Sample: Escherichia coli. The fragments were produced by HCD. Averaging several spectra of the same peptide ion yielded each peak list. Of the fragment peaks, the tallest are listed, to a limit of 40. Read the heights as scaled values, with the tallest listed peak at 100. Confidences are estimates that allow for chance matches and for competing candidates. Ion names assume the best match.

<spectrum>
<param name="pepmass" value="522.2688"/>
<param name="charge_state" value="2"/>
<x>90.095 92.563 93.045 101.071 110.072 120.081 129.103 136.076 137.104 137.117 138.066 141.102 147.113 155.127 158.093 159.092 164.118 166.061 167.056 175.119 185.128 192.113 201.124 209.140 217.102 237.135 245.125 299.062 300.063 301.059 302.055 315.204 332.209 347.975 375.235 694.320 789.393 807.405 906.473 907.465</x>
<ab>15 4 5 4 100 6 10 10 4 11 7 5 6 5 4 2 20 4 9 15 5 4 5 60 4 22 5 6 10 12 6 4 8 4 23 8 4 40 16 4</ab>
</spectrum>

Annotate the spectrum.
y1 at 175.119 | y3 at 375.235 | y6 at 694.320 | y7 at 807.405 | y8 at 906.473 | b2 at 237.135 | y1-NH3 at 158.093 | y2-NH3 at 245.125 | y7-H2O at 789.393 | b3-H2O at 332.209 | a2 at 209.140 | IS internal at 201.124 | LC internal at 217.102 | immonium H at 110.072 | y8 13C at 907.465

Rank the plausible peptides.
1. HVLCTDISR (99%)